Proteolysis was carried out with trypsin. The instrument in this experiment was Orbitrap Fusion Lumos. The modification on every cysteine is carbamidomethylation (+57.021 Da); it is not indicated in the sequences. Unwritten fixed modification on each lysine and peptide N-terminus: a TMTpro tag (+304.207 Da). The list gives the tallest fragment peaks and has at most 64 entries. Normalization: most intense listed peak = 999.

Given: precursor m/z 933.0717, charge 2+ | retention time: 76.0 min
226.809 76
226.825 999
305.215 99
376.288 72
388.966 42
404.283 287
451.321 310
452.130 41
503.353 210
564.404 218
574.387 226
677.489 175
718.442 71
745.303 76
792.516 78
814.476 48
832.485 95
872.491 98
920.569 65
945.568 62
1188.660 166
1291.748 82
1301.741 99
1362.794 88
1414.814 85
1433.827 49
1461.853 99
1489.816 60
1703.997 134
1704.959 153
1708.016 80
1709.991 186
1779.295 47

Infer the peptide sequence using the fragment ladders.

The neutral mass of the precursor (m/z 933.0717, 2+) is 1864.129 Da.

y series (read from the C-terminus; start 19.018, water plus a proton):
y1 451.321: +432.303 = K(+304.21)
y2 564.404: +113.083 = L/I
y3 677.489: +113.085 = L/I
y4 792.516: +115.027 = D
y5 920.569: +128.053 = Q
y? 1291.748: +371.179 = an open gap
y? 1362.794: +71.046 = A
y? 1461.853: +99.059 = V
MH+ minus the last y ion: 403.28 = V with the terminal +304.21

Take a proton (1.007) as the start and read the b series from the N-terminus:
b1 404.283: +403.276 = V with the terminal +304.21
b2 503.353: +99.070 = V
b3 574.387: +71.034 = A
b5 718.442: +144.055 = a gap, perhaps G + S
b6 832.485: +114.043 = N
b7 945.568: +113.083 = L/I
b9 1188.660: +243.092 = a gap, perhaps D + Q, or E + N, or G + W
b10 1301.741: +113.081 = L/I
b11 1414.814: +113.073 = L/I
From the final b ion to the full peptide (MH+, water subtracted): 432.31 = K(+304.21)

Partial sequence: VVA{144.055}NLQDLLK. Each L may be isoleucine.

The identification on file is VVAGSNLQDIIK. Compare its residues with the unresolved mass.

- GS: calculated 144.053, observed 144.055
Its calculated mass is 1864.128 Da, and the precursor gives 1864.129.

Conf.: high
Interpreted peaks:
  305.22 whole tag
  376.29 a1+
  404.28 b1+
  451.32 y1+
  503.35 b2+
  564.40 y2+
  574.39 b3+
  677.49 y3+
  718.44 b5+
  792.52 y4+
  814.48 b6-H2O+
  832.49 b6+
  920.57 y5+
  945.57 b7+
  1188.66 b9+
  1291.75 y9+
  1301.74 b10+
  1362.79 y10+
  1414.81 b11+
  1461.85 y11+